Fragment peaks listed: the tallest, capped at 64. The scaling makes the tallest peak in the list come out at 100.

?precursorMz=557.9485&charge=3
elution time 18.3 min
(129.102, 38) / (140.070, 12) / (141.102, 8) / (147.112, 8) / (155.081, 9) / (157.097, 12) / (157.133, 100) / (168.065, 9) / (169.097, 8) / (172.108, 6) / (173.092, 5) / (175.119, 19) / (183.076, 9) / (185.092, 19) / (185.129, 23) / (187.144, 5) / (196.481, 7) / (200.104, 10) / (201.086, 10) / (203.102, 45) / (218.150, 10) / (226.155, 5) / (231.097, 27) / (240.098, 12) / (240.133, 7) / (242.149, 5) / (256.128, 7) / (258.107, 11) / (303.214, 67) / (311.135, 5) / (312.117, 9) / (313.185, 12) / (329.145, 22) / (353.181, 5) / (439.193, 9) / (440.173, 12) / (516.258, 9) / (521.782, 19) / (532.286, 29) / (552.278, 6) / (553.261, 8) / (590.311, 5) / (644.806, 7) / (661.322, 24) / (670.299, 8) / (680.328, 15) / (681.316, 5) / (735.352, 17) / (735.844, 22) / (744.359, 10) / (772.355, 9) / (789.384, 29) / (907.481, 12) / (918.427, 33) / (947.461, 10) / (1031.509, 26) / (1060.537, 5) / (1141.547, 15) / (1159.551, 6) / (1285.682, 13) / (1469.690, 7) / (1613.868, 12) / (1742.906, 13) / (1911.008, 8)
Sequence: AIQAEQLEQEGGDKR, probability 0.99
Mods: none; Elemental formula: C68H114N22O27; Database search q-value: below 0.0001; Protein match: N-acetyltransferase domain-containing protein (SMACR_05534, A0A8S8ZZ98); Protein positions: 167-181; Taxon: Sordaria macrospora; Termini: one end was not made by the enzyme
Peak labels:
175.119: y1
303.214: y2
532.286: y5
661.322: y6
789.384: y7
918.427: y8
1031.509: y9
516.258: y9^2+
644.806: y11^2+
680.328: y12^2+
744.359: y13^2+
185.129: b2
313.185: b3
772.355: y7-NH3
1141.547: y10-H2O
1469.690: y13-H2O
735.352: y13-H2O^2+
735.844: y13-NH3^2+
157.133: a2
552.278: p-NH3^3+
172.108: int. QA-CO
173.092: int. AE-CO
183.076: int. AE-H2O
200.104: int. QA
201.086: int. AE
240.098: int. EQ-H2O
242.149: int. IQ
258.107: int. EQ
311.135: int. QAE-H2O
329.145: int. QAE

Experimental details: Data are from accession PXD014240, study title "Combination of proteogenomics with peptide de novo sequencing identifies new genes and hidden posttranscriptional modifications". Sample: Sordaria macrospora. Digested with trypsin.